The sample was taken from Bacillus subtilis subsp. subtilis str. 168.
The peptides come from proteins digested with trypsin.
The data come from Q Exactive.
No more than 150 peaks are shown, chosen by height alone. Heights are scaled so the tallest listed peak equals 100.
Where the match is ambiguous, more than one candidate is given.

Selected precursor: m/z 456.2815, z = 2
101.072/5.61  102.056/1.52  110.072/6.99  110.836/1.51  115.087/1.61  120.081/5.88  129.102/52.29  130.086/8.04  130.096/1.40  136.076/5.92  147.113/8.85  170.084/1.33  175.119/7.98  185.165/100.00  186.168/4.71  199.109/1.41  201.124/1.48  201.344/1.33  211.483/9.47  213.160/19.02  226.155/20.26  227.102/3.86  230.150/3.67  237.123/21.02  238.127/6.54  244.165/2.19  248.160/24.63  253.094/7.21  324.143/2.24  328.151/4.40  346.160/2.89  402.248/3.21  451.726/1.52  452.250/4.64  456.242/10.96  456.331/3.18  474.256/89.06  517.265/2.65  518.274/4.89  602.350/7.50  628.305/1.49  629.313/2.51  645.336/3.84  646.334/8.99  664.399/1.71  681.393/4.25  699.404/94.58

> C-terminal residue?
Lysine [K].

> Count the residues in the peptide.
Residue count: 8.

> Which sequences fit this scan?
* LVPKPETK (confidence 0.99)

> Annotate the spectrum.
y1 (147.113), y2 (248.160), y4 (474.256), y5 (602.350), y6 (699.404), b2 (213.160), b6 (664.399), y1-H2O (129.102), y1-NH3 (130.086), y2-H2O (230.150), y4-H2O (456.242), y6-H2O (681.393), a2 (185.165), int PE-CO (199.109), int PK (226.155), int PE (227.102), int PET (328.151), int PKPE (452.250), immonium E (102.056), a2 isotope (186.168)